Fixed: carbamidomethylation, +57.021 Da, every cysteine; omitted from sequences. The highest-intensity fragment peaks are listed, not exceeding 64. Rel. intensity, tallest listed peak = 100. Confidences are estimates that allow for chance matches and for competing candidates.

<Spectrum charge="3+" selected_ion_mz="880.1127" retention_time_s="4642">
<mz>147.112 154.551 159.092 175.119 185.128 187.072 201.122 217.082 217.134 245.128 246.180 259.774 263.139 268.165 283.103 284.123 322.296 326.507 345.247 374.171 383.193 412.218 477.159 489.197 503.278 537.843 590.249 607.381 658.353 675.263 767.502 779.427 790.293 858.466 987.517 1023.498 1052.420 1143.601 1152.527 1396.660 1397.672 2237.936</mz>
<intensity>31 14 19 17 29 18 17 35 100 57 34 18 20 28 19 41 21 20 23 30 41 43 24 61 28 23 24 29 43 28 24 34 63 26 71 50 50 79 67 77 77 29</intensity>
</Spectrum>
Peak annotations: 147.112 = y1, 246.180 = y2, 284.123 = internal PAD, 345.247 = y3, 374.171 = internal PFE, 383.193 = internal PADV, 412.218 = b4, 489.197 = internal PFED, 607.381 = y5, 658.353 = b6, 675.263 = internal PFEDEG, 779.427 = y7, 858.466 = b8, 987.517 = b9, 1023.498 = y9, 1143.601 = b11, 1152.527 = y10, 1396.660 = y12, 1397.672 = y12 isotope
Shortlist: {"KPADVFLSEVGVPFEDEGDYVVVK": "confident, 99%"}
Calculated mass: 2637.3214 Da | Share of listed intensity explained: 56% | Bonds covered: 13 of 23 | Protein: Thiamine thiazole synthase (MMYC01_208219, A0A175VUA7) | Residues: 130-153 | Measured neutral mass: 2637.316 Da | Order not fixed by the main ion series: K1-D4, V5-F6, L7-S8, V10-G11, P13-F14, D16-E17, G18-D19, Y20-V21

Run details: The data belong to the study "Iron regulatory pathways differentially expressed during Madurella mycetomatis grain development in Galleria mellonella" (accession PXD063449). Source species: Madurella mycetomatis. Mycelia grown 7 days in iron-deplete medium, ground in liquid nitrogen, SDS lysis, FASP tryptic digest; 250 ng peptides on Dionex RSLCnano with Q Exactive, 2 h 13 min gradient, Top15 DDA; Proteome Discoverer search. Sample conditions: strain: MM55; material: mycelia; treatment: iron limitation; time: 7 days; medium: iron-deplete yeast nitrogen base with glucose and glutamine, pH 6.5; extract: SDS lysate, FASP tryptic digest. The protease here was trypsin. Instrument: Q Exactive, HCD.